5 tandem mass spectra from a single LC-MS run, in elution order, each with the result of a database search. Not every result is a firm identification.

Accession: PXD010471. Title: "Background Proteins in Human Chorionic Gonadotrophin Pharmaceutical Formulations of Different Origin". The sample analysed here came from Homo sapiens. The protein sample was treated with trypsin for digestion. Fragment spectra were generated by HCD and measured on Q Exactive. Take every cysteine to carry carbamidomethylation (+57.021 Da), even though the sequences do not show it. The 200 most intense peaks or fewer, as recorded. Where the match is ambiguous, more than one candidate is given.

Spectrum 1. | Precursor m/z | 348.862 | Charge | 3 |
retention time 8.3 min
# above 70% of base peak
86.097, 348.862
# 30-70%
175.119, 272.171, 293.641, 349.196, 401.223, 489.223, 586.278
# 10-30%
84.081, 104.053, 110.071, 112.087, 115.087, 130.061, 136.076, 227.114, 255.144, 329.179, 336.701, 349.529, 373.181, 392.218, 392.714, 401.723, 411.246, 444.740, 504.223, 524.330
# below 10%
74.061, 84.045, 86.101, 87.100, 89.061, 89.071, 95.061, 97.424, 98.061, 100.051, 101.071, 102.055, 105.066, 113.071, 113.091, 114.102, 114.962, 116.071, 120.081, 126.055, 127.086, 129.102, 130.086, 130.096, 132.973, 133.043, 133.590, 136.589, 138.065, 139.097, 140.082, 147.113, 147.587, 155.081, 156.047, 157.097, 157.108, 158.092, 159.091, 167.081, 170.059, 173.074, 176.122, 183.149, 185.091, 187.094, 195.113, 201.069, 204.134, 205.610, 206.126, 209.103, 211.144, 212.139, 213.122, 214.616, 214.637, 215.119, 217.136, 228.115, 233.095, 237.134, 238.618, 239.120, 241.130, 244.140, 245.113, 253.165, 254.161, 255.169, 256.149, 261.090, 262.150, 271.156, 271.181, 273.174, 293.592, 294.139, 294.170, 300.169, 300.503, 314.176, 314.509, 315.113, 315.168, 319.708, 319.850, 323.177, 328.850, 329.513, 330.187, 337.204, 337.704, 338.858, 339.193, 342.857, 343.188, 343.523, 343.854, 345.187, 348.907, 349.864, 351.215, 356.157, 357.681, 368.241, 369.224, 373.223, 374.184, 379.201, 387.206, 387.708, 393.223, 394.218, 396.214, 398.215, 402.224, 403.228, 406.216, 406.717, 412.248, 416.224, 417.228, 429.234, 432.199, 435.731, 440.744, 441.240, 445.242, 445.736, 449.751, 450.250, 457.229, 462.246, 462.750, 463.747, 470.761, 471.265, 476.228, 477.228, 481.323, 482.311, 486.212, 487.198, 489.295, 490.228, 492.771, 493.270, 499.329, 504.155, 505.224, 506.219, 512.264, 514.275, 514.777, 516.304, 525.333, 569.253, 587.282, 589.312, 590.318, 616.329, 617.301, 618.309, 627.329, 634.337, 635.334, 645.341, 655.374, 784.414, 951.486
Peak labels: none
Interpretation: not identified

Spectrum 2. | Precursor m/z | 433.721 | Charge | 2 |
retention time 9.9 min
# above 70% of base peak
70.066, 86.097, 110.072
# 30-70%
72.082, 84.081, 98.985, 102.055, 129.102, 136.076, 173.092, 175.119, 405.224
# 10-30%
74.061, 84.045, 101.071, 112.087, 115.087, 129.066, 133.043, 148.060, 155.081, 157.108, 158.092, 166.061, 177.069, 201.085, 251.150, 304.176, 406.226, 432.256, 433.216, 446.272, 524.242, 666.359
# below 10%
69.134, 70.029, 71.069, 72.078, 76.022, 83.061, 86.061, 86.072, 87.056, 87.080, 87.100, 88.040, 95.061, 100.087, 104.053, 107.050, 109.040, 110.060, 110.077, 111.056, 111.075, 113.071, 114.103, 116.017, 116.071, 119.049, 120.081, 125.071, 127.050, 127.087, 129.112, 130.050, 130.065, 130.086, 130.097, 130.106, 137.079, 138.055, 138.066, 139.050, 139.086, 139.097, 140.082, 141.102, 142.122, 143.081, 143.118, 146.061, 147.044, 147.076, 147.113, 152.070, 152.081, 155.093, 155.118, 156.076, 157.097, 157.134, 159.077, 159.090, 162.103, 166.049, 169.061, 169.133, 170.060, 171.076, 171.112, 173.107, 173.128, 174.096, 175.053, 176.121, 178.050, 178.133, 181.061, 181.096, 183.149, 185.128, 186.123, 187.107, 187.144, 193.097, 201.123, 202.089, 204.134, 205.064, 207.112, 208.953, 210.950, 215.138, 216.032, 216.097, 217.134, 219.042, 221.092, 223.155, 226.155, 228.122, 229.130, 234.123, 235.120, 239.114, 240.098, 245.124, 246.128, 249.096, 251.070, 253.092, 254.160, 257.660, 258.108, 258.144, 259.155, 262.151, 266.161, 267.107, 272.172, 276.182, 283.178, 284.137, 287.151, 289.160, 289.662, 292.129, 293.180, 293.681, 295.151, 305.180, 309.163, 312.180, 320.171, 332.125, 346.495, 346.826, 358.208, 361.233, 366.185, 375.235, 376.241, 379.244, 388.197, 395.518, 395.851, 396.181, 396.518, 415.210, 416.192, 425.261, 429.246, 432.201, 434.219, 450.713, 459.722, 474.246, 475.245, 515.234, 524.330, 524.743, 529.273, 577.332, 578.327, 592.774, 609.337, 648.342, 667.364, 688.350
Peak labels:
  84.045 immonium E-H2O
  86.097 immonium L/I
  87.100 immonium L/I M+1
  102.055 immonium E
  112.087 immonium R-NH3
  129.112 immonium R
  136.076 immonium Y
  137.079 immonium Y M+1
  157.108 y(1)-H2O
  158.092 y(1)-NH3
  173.092 a(2)
  174.096 a(2) M+1
  175.119 y(1)
  176.121 y(1) M+1
  201.085 b(2)
  202.089 b(2) M+1
  240.098 b(3)-H2O
  245.124 y(2)-NH3
  246.128 y(2)-NH3 M+1
  258.108 b(3)
  262.151 y(2)
  292.129 GYA internal
  358.208 y(3)-NH3
  375.235 y(3)
  376.241 y(3) M+1
  429.246 y(4)-NH3
  446.272 y(4)
  609.337 y(5)
  648.342 y(6)-H2O
  666.359 y(6)
  667.364 y(6) M+1
Interpretation: AEGYALSR
Certainty: 0.99
Protein: Pro-epidermal growth factor (EGF, P01133)
Protein positions: 342-349

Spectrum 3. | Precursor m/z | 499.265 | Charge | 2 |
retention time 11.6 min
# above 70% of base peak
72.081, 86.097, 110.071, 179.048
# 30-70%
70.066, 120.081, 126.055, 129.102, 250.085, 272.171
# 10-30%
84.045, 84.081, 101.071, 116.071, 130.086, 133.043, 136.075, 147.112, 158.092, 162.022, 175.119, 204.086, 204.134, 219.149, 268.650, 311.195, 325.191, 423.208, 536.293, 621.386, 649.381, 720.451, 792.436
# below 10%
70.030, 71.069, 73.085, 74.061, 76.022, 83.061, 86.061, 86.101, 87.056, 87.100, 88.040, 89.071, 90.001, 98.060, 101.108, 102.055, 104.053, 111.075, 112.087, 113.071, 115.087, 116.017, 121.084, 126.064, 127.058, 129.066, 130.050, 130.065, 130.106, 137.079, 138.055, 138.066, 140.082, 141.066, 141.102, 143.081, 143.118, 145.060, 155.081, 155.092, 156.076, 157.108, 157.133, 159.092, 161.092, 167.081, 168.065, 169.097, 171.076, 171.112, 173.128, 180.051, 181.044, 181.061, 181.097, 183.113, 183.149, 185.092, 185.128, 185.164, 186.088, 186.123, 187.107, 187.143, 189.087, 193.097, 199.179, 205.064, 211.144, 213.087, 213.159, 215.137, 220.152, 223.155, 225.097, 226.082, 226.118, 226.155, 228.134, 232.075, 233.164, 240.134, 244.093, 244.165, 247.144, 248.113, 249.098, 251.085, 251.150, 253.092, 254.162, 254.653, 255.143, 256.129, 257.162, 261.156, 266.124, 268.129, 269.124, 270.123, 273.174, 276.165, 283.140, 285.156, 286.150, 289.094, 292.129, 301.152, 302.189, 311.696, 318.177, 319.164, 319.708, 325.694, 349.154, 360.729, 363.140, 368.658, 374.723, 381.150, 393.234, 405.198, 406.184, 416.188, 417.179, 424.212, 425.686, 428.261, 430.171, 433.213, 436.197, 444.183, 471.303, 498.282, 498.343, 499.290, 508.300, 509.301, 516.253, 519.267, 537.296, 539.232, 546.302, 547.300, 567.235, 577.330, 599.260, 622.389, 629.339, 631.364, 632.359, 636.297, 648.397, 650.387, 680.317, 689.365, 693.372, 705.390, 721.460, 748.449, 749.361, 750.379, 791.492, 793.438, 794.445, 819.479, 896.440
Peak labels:
  72.081 immonium V
  73.085 immonium V M+1
  84.045 immonium E-H2O
  86.097 immonium L/I
  87.100 immonium L/I M+1
  102.055 a(1)
  110.071 immonium H
  111.075 immonium H M+1
  112.087 immonium R-NH3
  133.043 immonium C(cam)
  179.048 y(1)
  180.051 y(1) M+1
  232.075 y(2)-H2O
  250.085 y(2)
  251.085 y(2) M+1
  268.650 b(4)^2
  269.124 b(2)-NH3
  286.150 b(2)
  325.191 b(5)^2
  325.694 b(5)^2 M+1
  349.154 y(3)
  374.723 b(6)^2
  405.198 b(3)-H2O
  406.184 b(3)-NH3
  423.208 b(3)
  424.212 b(3) M+1
  508.300 a(4)
  509.301 a(4) M+1
  519.267 b(4)-NH3
  536.293 b(4)
  537.296 b(4) M+1
  621.386 a(5)
  622.389 a(5) M+1
  631.364 b(5)-H2O
  649.381 b(5)
  650.387 b(5) M+1
  720.451 a(6)
  721.460 a(6) M+1
  748.449 b(6)
  791.492 a(7)
  819.479 b(7)
Interpretation: ERHIIVAC
Certainty: 0.95
Protein: Ribonuclease pancreatic (RNASE1, P07998)
Protein positions: 131-138

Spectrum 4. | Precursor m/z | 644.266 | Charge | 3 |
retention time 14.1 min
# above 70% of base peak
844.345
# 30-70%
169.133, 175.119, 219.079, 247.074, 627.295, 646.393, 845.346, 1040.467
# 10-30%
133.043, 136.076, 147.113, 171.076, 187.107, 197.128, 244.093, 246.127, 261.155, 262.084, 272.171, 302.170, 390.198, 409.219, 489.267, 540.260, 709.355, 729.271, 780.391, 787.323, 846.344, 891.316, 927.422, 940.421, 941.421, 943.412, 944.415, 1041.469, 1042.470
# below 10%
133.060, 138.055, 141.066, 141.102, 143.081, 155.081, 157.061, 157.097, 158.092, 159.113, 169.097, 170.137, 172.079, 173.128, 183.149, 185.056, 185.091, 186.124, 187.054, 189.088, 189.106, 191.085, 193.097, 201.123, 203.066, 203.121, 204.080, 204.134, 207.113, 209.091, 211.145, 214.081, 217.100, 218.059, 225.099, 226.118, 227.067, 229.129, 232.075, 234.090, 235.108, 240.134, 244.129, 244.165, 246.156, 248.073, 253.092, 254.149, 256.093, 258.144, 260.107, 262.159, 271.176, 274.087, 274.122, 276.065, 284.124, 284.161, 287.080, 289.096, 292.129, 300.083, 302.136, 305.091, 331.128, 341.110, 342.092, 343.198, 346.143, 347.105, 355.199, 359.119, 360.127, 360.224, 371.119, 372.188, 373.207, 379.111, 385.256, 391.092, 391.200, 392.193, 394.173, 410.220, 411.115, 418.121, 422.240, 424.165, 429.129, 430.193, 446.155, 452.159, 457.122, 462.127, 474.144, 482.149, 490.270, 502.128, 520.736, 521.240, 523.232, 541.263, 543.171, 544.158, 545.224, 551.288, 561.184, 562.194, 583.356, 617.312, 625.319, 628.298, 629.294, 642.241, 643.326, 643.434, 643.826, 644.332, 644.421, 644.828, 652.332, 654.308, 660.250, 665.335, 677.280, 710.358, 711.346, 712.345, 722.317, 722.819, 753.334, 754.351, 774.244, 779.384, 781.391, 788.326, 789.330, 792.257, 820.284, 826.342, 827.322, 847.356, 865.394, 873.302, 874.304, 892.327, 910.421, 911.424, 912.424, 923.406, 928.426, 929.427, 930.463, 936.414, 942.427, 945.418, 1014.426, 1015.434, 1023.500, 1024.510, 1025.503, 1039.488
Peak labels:
  133.043 immonium C(cam)
  136.076 immonium Y
  158.092 y(1)-NH3
  159.113 a(2)
  169.097 b(2)-H2O
  175.119 y(1)
  187.107 b(2)
  229.129 y(2)-NH3
  246.156 y(2)
  254.149 PVG internal
  284.124 b(3)-H2O
  287.080 GCS-H2O internal
  302.136 b(3)
  305.091 GCS internal
  331.128 SDQ internal
  347.105 DCA internal
  359.119 DQD internal
  379.111 CSM internal
  391.092 DDC internal
  392.193 y(3)-NH3
  409.219 y(3)
  410.220 y(3) M+1
  430.193 b(4)
  462.127 DDCA internal
  474.144 DQDD internal
  520.736 y(9)^2
  521.240 y(9)^2 M+1
  523.232 y(4)-NH3
  540.260 y(4)
  541.263 y(4) M+1
  545.224 b(5)
  627.295 y(5)
  628.298 y(5) M+1
  642.241 b(6)-H2O
  660.250 b(6)
  787.323 y(6)
  788.326 y(6) M+1
  789.330 y(6) M+2
  820.284 b(7)
  827.322 y(7)-NH3
  844.345 y(7)
  845.346 y(7) M+1
  846.344 y(7) M+2
  873.302 b(8)-H2O
  874.304 b(8)-H2O M+1
  891.316 b(8)
  892.327 b(8) M+1
  943.412 y(8)
  944.415 y(8) M+1
  945.418 y(8) M+2
  1040.467 y(9)
  1041.469 y(9) M+1
  1042.470 y(9) M+2
Interpretation: VSDQDDCAPVGCSMYAR
Certainty: 0.99
Protein: Pro-epidermal growth factor (EGF, P01133)
Protein positions: 829-845

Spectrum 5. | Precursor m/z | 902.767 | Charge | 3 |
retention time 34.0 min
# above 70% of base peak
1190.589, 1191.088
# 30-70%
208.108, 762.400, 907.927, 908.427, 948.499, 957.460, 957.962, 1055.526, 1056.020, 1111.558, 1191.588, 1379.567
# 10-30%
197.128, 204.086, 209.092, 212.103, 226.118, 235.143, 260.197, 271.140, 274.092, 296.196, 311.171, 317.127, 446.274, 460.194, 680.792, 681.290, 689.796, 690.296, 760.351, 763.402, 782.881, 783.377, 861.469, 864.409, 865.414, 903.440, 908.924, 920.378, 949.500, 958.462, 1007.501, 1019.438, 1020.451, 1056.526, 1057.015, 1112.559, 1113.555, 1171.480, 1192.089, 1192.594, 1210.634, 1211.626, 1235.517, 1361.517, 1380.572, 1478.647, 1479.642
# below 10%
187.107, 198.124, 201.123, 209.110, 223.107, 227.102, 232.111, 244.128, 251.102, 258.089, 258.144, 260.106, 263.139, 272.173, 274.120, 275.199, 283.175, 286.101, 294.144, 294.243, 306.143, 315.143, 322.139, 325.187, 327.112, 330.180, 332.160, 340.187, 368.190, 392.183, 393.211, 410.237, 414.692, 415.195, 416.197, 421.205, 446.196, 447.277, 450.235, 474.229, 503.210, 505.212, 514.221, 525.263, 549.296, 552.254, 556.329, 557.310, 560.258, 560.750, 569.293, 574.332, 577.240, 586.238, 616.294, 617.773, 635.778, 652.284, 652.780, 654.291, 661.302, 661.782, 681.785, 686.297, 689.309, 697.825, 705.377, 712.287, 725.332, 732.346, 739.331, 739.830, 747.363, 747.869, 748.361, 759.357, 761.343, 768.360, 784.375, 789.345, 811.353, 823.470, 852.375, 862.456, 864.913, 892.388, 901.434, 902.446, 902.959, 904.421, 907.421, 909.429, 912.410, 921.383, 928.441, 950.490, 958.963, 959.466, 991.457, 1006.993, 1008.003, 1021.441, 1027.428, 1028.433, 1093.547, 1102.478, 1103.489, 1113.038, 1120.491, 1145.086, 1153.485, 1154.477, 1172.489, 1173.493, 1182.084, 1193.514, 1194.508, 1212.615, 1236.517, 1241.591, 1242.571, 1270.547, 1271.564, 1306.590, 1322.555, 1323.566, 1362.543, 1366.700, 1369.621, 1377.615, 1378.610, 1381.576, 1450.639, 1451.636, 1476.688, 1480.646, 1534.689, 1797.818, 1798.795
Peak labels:
  306.143 a(3)
  616.294 y(4)
  991.457 b(8)
  1102.478 b(9)-NH3
  1103.489 b(9)-NH3 M+1
Interpretation: YP[+15.9949]GAYYIFQIKSGNEGREFYMR at M+1
Certainty: 0.40
Other contenders: YPGAYYIFQIKSGNEGREFYM[+15.9949]R at M+1 - 0.20; other - 0.40